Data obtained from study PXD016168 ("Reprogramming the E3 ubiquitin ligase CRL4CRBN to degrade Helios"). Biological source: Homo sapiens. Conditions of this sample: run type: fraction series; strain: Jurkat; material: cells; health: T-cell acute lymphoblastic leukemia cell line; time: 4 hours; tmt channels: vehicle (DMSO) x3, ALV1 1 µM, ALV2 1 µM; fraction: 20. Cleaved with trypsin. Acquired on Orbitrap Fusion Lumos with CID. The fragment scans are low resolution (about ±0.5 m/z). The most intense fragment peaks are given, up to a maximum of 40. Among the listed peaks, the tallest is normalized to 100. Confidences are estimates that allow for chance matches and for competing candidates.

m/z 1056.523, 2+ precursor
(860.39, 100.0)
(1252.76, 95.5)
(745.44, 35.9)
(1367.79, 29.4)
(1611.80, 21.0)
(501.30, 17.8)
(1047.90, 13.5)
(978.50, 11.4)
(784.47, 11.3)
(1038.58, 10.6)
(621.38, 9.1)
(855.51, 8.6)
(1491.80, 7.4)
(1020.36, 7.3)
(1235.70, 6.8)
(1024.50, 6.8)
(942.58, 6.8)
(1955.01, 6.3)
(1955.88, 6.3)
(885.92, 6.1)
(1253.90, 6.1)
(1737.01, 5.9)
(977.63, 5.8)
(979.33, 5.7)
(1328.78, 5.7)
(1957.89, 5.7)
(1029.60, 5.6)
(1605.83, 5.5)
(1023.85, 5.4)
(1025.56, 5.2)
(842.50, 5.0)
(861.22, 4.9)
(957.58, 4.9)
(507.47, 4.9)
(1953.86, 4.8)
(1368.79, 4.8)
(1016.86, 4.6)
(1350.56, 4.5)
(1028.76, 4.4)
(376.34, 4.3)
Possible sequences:
1) (+229.16)-GVDEDDPVNSAYNMK(+229.16) | 0.99
Chemical formula: C84[13C]8H144N20[15N]2O32S; Calculated monoisotopic mass: 2111.0247 Da; Share of listed intensity explained: 82%; From protein: Spatacsin (SPG11, Q96JI7); Position in protein: 312-326; Stretches of unproven order: G1-D3, E4-D5, V8-N9
Fragment matches: 376.34: y1 | 507.47: y2 | 621.38: y3 | 784.47: y4 | 855.51: y5 | 942.58: y6 | 1252.76: y9 | 1367.79: y10 | 1611.80: y12 | 501.30: b3 | 745.44: b5 | 860.39: b6 | 957.58: b7 | 1328.78: b11 | 1491.80: b12 | 1605.83: b13 | 1737.01: b14 | 1235.70: y9-NH3 | 842.50: b6-H2O | 1038.58: b8-H2O or y7-H2O | 1047.90: precursor-H2O 2+ | 861.22: b6 13C | 1253.90: y9 13C | 1368.79: y10 13C